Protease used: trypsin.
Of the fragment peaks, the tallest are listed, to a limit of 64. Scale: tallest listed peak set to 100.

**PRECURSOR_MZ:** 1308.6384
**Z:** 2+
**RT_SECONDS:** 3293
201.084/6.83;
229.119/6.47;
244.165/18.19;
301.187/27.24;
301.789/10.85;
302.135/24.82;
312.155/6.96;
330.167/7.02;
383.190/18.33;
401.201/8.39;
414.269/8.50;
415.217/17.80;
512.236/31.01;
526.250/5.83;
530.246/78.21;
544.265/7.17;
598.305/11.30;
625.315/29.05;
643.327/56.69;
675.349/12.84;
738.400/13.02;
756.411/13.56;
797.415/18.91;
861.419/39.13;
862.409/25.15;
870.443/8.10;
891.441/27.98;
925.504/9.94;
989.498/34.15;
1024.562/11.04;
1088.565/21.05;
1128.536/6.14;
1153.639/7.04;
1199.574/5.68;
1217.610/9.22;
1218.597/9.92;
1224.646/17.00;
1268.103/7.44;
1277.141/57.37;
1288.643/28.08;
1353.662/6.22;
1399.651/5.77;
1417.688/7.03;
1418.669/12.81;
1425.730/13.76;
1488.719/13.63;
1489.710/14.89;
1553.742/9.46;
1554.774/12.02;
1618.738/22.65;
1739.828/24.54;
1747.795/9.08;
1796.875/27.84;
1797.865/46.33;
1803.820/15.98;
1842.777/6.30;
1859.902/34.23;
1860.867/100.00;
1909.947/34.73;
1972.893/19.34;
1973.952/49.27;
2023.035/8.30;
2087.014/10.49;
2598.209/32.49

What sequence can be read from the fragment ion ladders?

For precursor m/z 1308.6384 and charge 2+: neutral mass 2615.262 Da.

The y series is read from the C-terminus and starts from water plus a proton (19.018):
y2 244.165: +225.147 = a mass that would fit K + P
y3 301.187: +57.022 = G
y4 414.269: +113.082 = L/I
y6 675.349: +261.080 = a mass that would fit C(+57.02) + T, or M(+15.99) + N
y? 861.419: +186.070 = a mass that would fit W, or A + D, or E + G
y? 989.498: +128.079 = K
y? 1088.565: +99.067 = V
y? 1217.610: +129.045 = E
y? 1288.643: +71.033 = A
y? 1417.688: +129.045 = E
y? 1488.719: +71.031 = A
y? 1803.820: +315.101 = a gap of unknown composition
y? 2087.014: +283.194 = a gap of unknown composition
End of the y ladder to MH+: 529.26 = a gap of unknown composition

b fragments, read from the N-terminus, starting with one proton (1.007):
b2 229.119: +228.112 = a mass that would fit D + L/I, or E + V, or M + P
b3 330.167: +101.048 = T
b4 401.201: +71.034 = A
b5 530.246: +129.045 = E
b6 643.327: +113.081 = L/I
b7 756.411: +113.084 = L/I
b? 870.443: +114.032 = a gap consistent with N, or G + G
b? 1128.536: +258.093 = a gap consistent with E + E
b? 1199.574: +71.038 = A
b? 1399.651: +200.077 = a mass that would fit A + E

The complement of y 1803.820 lies 57.05 from b 756.411: G
The complement of y 1803.820 lies 56.99 from b 870.443: G

Combined: <gap 228.112>TAELLGG<gap 258.093>AEAEVK<gap 186.070><gap 261.080>LG<gap 225.147>. These steps give only the mass of each gap. Mass does not tell L from I, so L stands for either.

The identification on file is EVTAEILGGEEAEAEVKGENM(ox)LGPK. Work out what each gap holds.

228.112: EV, 228.111 by calculation
258.093: EE, 258.085 by calculation
186.070: GE, 186.064 by calculation
261.080: NM(ox), 261.078 by calculation
225.147: PK, 225.148 by calculation
Total: 2615.264 Da calculated, 2615.262 Da from the precursor.

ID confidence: 0.99
Explained peaks: 201.084 (internal AE); 229.119 (b2+); 244.165 (y2+); 301.187 (y3+); 302.135 (internal TAE); 312.155 (b3-H2O+); 330.167 (b3+); 383.190 (b4-H2O+); 401.201 (b4+); 414.269 (y4+); 415.217 (internal TAEI); 512.236 (b5-H2O+); 530.246 (b5+); 625.315 (b6-H2O+); 643.327 (b6+); 675.349 (y6+); 738.400 (b7-H2O+); 756.411 (b7+); 797.415 (y8-CH4SO+); 861.419 (y8+); 870.443 (b9+); 925.504 (y9-CH4SO+); 989.498 (y9+); 1088.565 (y10+); 1128.536 (b11+); 1199.574 (b12+); 1217.610 (y11+); 1224.646 (y12-CH4SO+); 1288.643 (y12+); 1399.651 (b14+); 1417.688 (y13+); 1488.719 (y14+); 1489.710 (y14+ isotope); 1739.828 (y17-CH4SO+); 1803.820 (y17+); 1860.867 (y18+); 1909.947 (y19-CH4SO+); 1973.952 (y19+); 2023.035 (y20-CH4SO+); 2087.014 (y20+)